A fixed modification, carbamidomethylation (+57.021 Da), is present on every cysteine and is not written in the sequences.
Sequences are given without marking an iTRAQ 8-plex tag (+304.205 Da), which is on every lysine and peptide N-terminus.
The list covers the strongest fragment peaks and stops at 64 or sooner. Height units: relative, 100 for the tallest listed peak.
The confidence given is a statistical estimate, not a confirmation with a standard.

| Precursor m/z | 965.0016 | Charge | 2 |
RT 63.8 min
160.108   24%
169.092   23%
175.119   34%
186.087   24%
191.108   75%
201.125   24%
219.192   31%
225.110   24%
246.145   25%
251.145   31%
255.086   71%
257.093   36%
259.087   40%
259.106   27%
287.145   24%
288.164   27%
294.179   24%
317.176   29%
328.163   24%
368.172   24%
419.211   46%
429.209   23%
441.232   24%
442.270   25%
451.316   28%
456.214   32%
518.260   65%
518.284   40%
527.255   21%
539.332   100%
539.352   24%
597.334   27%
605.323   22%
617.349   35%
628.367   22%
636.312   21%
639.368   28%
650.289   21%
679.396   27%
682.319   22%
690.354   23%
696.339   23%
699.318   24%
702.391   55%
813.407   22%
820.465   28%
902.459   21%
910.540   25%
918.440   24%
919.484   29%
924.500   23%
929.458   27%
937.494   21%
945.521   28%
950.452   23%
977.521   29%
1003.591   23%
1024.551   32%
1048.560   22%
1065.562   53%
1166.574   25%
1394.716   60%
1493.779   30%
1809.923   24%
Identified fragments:
175.12: y(1)+
442.27: y(4)+
539.33: y(5)+
702.39: y(6)+
1166.57: y(10)+
1394.72: y(12)+
1493.78: y(13)+
Plausible peptides:
  MVVETFSEYPPLGR | very strong
PTMs: only the fixed ones
Formula: C81[13C]7H137N20[15N]O25S
Calculated monoisotopic mass: 1928.0020 Da
Mass error: -6.9 ppm
Matched intensity: 17%
Bonds covered: 7 of 13
Cleavage: one end was not made by the enzyme
Residues whose order the peaks leave open: V3-E4, T5-E8, P11-G13

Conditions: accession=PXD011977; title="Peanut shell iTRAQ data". Biological source: Arachis hypogaea. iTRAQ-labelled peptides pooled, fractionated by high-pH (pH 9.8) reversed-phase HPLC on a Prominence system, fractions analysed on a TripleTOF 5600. Sample conditions: run type: fraction series; material: shell; extract: high-pH reversed-phase peptide fraction; itraq channels: mixed treatment conditions. enzyme=trypsin. Analysis was carried out on TripleTOF 5600.